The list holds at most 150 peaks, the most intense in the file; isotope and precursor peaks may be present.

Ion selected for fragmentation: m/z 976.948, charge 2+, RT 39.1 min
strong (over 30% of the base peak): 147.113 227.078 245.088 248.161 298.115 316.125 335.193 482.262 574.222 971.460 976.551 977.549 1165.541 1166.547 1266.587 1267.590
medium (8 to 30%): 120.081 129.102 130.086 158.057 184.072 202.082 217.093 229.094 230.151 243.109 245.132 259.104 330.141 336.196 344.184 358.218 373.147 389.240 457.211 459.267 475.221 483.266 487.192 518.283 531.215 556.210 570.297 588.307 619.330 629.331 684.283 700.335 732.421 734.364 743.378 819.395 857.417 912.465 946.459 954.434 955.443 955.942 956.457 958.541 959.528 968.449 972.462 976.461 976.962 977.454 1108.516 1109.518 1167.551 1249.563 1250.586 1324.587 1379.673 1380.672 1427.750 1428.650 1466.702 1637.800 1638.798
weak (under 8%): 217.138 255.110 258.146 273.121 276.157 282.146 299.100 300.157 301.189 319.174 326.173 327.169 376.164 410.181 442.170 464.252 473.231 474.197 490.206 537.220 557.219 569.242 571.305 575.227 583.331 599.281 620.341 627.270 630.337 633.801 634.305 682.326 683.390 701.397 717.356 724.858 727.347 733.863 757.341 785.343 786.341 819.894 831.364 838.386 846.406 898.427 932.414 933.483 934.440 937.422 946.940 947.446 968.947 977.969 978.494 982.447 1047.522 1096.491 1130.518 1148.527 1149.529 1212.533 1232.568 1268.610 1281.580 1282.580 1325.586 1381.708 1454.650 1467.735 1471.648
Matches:
1. (carb)-GGSAGNSLTGHNNNFFSTK: 99%
Mods: carbamylation on the N-terminus; Chemical formula: C81H121N27O30; Calculated monoisotopic mass: 1951.8773 Da; Protein's organism: Homo sapiens; Stretches of unproven order: G1-G2
Fragment assignments: 147.113 is y1 | 248.161 is y2 | 335.193 is y3 | 482.262 is y4 | 629.331 is y5 | 743.378 is y6 | 857.417 is y7 | 971.460 is y8 | 1108.516 is y9 | 1165.541 is y10 | 1266.587 is y11 | 633.801 is y11^2 | 1379.673 is y12 | 1466.702 is y13 | 733.863 is y13^2 | 819.395 is y15^2 | 898.427 is y17^2 | 158.057 is b2 | 245.088 is b3 | 316.125 is b4 | 373.147 is b5 | 487.192 is b6 | 574.222 is b7 | 129.102 is y1-H2O | 130.086 is y1-NH3 | 230.151 is y2-H2O | 464.252 is y4-H2O | 954.434 is y8-NH3 | 1249.563 is y11-NH3 | 227.078 is b3-H2O | 298.115 is b4-H2O | 556.210 is b7-H2O | 217.093 is a3 | 184.072 is internal NS-H2O | 202.082 is internal NS | 229.094 is internal NN | 243.109 is internal AGN | 259.104 is internal GNS | 273.121 is internal GSAG | 330.141 is internal SAGN | 376.164 is internal NNF | 410.181 is internal TGHN | 490.206 is internal NNNF | 120.081 is Imm-F | 336.196 is y3 13C | 483.266 is y4 13C | 557.219 is b7-H2O 13C | 575.227 is b7 13C | 630.337 is y5 13C | 634.305 is y11^2 13C | 734.364 is y13^2 13C | 819.894 is y15^2 13C | 955.443 is y8-NH3 13C | 972.462 is y8 13C | 1109.518 is y9 13C | 1166.547 is y10 13C | 1167.551 is y10 13C2 | 1267.590 is y11 13C | 1380.672 is y12 13C

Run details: Organism(s): Homo sapiens. Sample details: clinical group: histologically normal; time: adult; material: monocytes; extract: basic reversed-phase peptide fractionation; method: basic reversed-phase fractionation, LTQ Orbitrap Elite; fraction: 12. Ion dissociation was performed by HCD.